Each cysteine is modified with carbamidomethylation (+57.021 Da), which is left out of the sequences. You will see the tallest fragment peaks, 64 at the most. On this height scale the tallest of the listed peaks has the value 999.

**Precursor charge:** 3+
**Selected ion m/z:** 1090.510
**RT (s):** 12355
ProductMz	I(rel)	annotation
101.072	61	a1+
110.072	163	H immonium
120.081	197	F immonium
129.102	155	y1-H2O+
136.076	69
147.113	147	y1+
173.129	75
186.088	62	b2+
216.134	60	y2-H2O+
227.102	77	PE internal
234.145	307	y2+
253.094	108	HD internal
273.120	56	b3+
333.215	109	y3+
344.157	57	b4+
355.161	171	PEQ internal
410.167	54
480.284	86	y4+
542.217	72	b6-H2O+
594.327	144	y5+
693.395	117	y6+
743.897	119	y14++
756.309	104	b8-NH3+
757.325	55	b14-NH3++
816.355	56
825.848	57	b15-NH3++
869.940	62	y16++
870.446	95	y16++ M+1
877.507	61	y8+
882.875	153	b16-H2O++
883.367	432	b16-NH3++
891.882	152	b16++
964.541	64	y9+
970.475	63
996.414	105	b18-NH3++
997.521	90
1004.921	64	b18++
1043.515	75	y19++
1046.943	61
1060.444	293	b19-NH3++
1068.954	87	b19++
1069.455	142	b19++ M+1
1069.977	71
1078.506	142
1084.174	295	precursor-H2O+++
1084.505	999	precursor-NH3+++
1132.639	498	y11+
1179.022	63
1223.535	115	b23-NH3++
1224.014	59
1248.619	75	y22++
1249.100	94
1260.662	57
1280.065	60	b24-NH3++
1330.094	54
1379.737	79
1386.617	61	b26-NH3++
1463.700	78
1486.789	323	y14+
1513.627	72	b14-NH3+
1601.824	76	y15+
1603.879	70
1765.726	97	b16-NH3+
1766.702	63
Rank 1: QGSATDNVCHLFAEHDPEQPASAIVNFVSK at M+1 50%; or QGSATDN[Deamidated]VCHLFAEHDPEQPASAIVNFVSK 35%; or something else 15%
Either deamidation, or the instrument picked a heavier isotope.
Species: Homo sapiens
Neutral mass: 3268.508 Da (M+1 peak)

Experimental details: Sample from Homo sapiens. Recorded for this sample: material: cells; extract: HLA class I bound peptides (immunoprecipitation); fraction: SCX fraction 2. Peptides were fragmented with HCD.